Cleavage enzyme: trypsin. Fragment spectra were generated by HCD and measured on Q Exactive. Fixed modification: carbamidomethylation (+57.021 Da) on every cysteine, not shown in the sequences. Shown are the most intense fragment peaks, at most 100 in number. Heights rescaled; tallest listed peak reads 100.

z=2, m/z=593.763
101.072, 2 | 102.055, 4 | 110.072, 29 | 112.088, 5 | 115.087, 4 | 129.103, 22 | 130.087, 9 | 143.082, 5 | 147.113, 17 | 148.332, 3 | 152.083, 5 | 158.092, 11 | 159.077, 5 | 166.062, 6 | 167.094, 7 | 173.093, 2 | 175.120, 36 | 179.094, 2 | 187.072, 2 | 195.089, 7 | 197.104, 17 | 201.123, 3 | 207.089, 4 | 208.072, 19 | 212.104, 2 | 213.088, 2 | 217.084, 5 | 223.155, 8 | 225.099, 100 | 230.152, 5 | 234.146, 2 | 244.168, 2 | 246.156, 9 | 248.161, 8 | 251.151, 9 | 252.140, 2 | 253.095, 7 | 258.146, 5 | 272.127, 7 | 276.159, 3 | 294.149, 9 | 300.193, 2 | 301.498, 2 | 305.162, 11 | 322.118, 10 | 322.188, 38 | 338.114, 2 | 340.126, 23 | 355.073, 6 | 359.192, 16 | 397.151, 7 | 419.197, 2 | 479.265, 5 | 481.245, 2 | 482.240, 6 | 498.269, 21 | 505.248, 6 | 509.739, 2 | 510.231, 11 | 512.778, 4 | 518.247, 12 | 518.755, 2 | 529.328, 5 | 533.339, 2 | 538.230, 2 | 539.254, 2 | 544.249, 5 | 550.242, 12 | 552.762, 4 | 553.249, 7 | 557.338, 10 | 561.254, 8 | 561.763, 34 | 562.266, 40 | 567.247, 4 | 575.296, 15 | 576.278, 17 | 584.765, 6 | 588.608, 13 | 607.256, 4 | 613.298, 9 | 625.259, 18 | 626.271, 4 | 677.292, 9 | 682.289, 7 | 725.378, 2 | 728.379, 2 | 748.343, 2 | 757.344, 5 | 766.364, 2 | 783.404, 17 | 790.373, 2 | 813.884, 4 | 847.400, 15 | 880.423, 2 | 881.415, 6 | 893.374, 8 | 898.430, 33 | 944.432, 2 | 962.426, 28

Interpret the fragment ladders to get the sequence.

The precursor appears at m/z 593.763 with charge 2+; its neutral mass is 1185.511 Da.

The y series is read from the C-terminus and starts from water plus a proton (19.018):
y1 147.113: +128.095 = K
y2 294.149: +147.036 = M(+15.99)
y4 505.248: +211.099 = a mass that would fit N + P
y5 562.266: +57.018 = G
y6 677.292: +115.026 = D
y7 790.373: +113.081 = L/I
y8 847.400: +57.027 = G
y9 962.426: +115.026 = D
Step from the last y ion to MH+: 224.09 = a mass that would fit H + S

The b series is read from the N-terminus and starts from a proton (1.007):
b2 225.099: +224.092 = a mass that would fit H + S
b3 340.126: +115.027 = D
b4 397.151: +57.025 = G
b5 510.231: +113.080 = L/I
b6 625.259: +115.028 = D
b ion 893.374: +268.115 = a mass that would fit H + M
Gap between the last b ion and the whole peptide (MH+, less water): 275.13 = a mass that would fit F + Q, or K + M(+15.99)

Together the steps give <224.092>DGLDG<211.099>M[Oxidation]K, with each open stretch written as its mass. Read L as L or I.

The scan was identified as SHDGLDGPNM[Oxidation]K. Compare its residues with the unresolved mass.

224.092 Da is SH, whose residues add up to 224.091.
211.099 Da is PN, whose residues add up to 211.096.
Whole peptide: calculated 1185.508 Da, measured 1185.511.

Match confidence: 99%
Interpreted peaks: b2 at 225.10, y5 at 562.27, parent-CH4SO(2+) at 561.76, y9-CH4SO at 898.43, H immonium at 110.07, y9 at 962.43, b3 at 340.13, y1-H2O at 129.10, y5-CH4SO at 498.27, b6 at 625.26, a2 at 197.10, y1 at 147.11, y8-CH4SO at 783.40, y8 at 847.40, y10-CH4SO(2+) at 518.25, y10(2+) at 550.24, b5 at 510.23, b3-H2O at 322.12, y6 at 677.29, y6-CH4SO at 613.30, y2 at 294.15, y1-NH3 at 130.09, b9 at 893.37, int. HD at 253.10, b4 at 397.15, y4 at 505.25, y2-CH4SO at 230.15, b2-H2O at 207.09, y7 at 790.37, int. PN at 212.10